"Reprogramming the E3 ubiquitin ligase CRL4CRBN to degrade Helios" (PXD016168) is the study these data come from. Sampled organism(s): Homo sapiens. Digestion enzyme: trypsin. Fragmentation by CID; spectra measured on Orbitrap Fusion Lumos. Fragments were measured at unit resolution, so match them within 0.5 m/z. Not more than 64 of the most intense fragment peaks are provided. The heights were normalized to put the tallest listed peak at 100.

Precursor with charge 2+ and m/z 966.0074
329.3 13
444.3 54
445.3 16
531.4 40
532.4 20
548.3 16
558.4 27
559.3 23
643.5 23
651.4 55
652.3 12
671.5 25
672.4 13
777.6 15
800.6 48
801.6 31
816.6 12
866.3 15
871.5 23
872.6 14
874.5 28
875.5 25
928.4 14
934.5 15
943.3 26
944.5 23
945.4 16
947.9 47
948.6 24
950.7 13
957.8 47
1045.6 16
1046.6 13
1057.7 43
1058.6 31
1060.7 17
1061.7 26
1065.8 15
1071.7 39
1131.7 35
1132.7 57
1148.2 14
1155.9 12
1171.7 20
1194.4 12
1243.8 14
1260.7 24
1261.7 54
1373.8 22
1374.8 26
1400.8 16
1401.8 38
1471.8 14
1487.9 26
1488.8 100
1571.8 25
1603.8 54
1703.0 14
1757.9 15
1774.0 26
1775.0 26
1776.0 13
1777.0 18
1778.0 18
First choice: (+229.16)-VDNIQ(+0.98)AGELTEGIWR (0.95)
Mods: a TMT 6/10/11-plex tag on the N-terminus and deamidation on Q5; Elemental formula: C82[13C]4H136N21[15N]O28; Monoisotopic mass: 1929.9999 Da; Mass error: +0.2 ppm; Matched intensity: 34%; Backbone bonds with an ion: 8 of 14; Neutral mass: 1930.000 Da; Order not fixed by the main ion series: G7-E8, L9-E11, G12-R15
Fragment ions: b1 at 329.3, b2 at 444.3, b2 M+1 at 445.3, y4 at 531.4, b3 at 558.4, b4 at 671.5, b4 M+1 at 672.4, b5 at 800.6, b5 M+1 at 801.6, b6 at 871.5, b6 M+1 at 872.6, y7 at 874.5, b8 at 1057.7, b8 M+1 at 1058.6, y9 at 1060.7, y10 at 1131.7, a10 or y11-NH3 at 1243.8, y11 at 1260.7, y12 at 1373.8, b11 at 1400.8, y13 at 1487.9